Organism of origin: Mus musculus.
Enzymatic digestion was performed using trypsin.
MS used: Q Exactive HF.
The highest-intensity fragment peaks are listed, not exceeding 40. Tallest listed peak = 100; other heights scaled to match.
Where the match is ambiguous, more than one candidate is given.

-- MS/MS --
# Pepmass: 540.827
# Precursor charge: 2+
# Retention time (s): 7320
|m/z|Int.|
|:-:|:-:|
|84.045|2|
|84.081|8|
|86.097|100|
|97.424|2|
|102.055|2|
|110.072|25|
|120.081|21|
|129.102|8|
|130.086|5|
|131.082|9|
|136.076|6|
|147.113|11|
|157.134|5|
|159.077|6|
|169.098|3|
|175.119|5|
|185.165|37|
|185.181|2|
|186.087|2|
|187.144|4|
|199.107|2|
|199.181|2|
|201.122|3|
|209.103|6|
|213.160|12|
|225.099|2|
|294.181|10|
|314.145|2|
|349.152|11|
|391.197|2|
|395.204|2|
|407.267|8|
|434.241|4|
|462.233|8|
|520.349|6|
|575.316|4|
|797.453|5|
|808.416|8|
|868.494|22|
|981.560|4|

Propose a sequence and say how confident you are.
VLANYILFK, 99%

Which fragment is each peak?
m/z 84.081: Imm-K-NH3
m/z 86.097: Imm-L/I
m/z 120.081: Imm-F
m/z 129.102: y1-H2O
m/z 130.086: y1-NH3
m/z 136.076: Imm-Y
m/z 147.113: y1
m/z 185.165: a2
m/z 186.087: internal-AN
m/z 213.160: b2
m/z 294.181: y2
m/z 349.152: internal-ANY
m/z 391.197: internal-NYI
m/z 407.267: y3
m/z 462.233: internal-LANY
m/z 520.349: y4
m/z 797.453: y6
m/z 868.494: y7

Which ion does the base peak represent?
The peak at m/z 86.097 belongs to Imm-L/I, i.e. the immonium ion of leucine or isoleucine.

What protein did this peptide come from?
Alpha-1-antitrypsin 1-5 (Serpina1e, Q00898), residues 201 to 209.